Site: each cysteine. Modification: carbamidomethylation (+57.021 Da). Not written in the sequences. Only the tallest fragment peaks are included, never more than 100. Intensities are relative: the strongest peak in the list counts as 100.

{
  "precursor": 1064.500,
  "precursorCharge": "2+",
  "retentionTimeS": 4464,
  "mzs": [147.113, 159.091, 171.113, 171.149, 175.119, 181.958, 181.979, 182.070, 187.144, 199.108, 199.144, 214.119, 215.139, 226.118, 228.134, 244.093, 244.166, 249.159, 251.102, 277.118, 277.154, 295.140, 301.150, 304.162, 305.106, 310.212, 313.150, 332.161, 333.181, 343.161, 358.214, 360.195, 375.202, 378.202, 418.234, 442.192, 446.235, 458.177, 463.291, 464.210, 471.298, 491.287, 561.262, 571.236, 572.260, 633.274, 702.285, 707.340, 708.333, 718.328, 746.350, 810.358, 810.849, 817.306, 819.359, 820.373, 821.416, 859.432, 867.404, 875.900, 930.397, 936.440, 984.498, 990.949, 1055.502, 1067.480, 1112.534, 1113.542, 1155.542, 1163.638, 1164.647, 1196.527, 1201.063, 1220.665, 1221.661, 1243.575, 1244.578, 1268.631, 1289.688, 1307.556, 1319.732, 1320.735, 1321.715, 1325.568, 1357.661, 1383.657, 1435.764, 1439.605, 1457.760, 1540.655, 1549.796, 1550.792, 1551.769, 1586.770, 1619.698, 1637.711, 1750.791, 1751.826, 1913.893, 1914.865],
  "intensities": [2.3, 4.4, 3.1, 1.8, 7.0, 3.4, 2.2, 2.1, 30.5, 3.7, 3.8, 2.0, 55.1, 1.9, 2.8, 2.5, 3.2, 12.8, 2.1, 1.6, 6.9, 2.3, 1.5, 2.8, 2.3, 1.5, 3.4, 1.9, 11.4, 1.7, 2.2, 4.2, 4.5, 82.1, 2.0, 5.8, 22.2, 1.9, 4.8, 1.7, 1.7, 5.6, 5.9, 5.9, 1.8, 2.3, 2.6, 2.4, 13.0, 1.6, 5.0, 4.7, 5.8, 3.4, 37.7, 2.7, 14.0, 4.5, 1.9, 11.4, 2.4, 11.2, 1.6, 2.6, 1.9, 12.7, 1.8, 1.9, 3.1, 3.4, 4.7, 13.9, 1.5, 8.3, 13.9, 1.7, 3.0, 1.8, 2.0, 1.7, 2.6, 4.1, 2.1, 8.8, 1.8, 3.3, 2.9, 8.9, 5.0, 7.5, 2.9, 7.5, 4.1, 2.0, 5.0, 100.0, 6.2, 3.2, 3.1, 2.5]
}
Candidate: TIYLPTNEEMDIFDAAER
How sure: almost certain
Theoretical neutral mass: 2126.9830 Da
Protein: Cytoplasmic aconitate hydratase (PSYICH_LOCUS13773, A0A9P0DBD9)
Protein positions: 746-763
Taxon: Psylliodes chrysocephalus
Stretches of unproven order: T1-I2
Marked peaks:
mz,ion
175.12,y1
304.16,y2
375.20,y3
446.24,y4
561.26,y5
708.33,y6
821.42,y7
936.44,y8
1067.48,y9
1196.53,y10
1325.57,y11
1439.61,y12
1540.66,y13
1637.71,y14
819.36,y14++
1750.79,y15
875.90,y15++
215.14,b2
378.20,b3
491.29,b4
1619.70,y14-H2O
810.36,y14-H2O++
810.85,y14-NH3++
360.20,b3-H2O
187.14,a2
463.29,a4
1055.50,precursor-H2O++
171.11,internal PT-CO
199.11,internal PT
244.09,internal NE
249.16,internal IY-CO
277.15,internal IY
295.14,internal PTN-H2O
313.15,internal PTN
442.19,internal PTNE
571.24,internal PTNEE

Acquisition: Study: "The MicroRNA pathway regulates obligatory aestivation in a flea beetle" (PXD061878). The sample material stems from Psylliodes chrysocephalus. Conditions of this sample: material: whole body, adult females (pool of 4). Proteins were cut into peptides with trypsin. Setup: Q Exactive, HCD.